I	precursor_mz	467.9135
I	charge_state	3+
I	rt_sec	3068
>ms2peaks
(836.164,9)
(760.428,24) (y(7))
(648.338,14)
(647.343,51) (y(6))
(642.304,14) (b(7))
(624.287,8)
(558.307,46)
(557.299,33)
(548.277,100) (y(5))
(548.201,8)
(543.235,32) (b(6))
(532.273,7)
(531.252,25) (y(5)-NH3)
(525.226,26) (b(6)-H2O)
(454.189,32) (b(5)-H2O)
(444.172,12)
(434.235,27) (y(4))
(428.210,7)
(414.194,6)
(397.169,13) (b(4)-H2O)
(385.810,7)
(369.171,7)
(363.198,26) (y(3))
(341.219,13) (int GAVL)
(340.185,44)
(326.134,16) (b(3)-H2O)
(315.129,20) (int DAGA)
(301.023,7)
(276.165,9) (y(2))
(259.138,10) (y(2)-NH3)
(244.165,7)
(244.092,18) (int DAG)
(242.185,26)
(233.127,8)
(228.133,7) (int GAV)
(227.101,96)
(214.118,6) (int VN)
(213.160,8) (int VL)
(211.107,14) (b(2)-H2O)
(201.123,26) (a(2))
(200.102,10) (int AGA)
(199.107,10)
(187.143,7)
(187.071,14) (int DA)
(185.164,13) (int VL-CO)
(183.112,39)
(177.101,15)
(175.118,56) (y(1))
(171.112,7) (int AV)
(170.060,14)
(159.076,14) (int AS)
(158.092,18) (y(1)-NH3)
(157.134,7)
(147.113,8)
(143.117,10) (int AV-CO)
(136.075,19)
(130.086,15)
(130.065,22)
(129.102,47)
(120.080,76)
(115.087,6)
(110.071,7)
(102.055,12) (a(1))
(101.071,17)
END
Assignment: EVDAGAVLVNASTR - almost certain, 99%
Monoisotopic mass: 1400.7260 Da; Bond coverage: 8 of 13; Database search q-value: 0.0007; Species: Nitrospira moscoviensis; Stretches of unproven order: E1-A6

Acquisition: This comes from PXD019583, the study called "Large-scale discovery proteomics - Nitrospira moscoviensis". Organism of origin: Nitrospira moscoviensis. Sample details: run type: fraction series; strain: M-1; genome: NZ_CP011801.1; material: cells; medium: NOB mineral salts medium with nitrite; setting: membrane bioreactor, steady state; extract: soluble protein fraction, high pH reversed-phase fractionated; fraction: high pH fraction 3. Digestion protease: trypsin. Instrument = Q Exactive.